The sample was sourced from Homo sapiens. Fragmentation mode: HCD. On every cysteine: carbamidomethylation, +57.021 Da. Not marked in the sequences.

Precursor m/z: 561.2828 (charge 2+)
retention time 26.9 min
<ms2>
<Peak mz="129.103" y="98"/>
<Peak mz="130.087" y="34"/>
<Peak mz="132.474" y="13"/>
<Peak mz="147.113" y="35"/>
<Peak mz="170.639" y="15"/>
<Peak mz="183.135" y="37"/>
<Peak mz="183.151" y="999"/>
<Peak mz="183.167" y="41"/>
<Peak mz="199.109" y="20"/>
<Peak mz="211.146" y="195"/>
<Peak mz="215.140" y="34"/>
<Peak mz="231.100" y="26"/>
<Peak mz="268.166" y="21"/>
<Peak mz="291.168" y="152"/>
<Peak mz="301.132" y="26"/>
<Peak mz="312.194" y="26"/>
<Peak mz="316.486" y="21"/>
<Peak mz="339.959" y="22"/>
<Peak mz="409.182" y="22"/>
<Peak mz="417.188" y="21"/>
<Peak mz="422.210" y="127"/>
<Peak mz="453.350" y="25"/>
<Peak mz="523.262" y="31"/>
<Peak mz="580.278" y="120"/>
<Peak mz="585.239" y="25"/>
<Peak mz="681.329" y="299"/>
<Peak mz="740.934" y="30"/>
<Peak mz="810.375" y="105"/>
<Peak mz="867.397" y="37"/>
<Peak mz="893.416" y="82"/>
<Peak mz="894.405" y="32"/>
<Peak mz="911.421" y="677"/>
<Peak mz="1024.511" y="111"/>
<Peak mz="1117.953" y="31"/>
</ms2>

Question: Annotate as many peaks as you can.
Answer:
147.113: y1 +K
291.168: y3 +GS
422.210: y4 +M
523.262: y5 +T
580.278: y6 +G
681.329: y7 +T
810.375: y8 +E
911.421: y9 +T
1024.511: y10 +I
211.146: b2 +PI
312.194: b3 +T
129.103: y1-H2O
130.087: y1-NH3
893.416: y9-H2O
894.405: y9-NH3
183.151: a2
215.140: internal IT
231.100: internal TE

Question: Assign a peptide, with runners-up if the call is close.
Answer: PITETGTMGSK - 0.99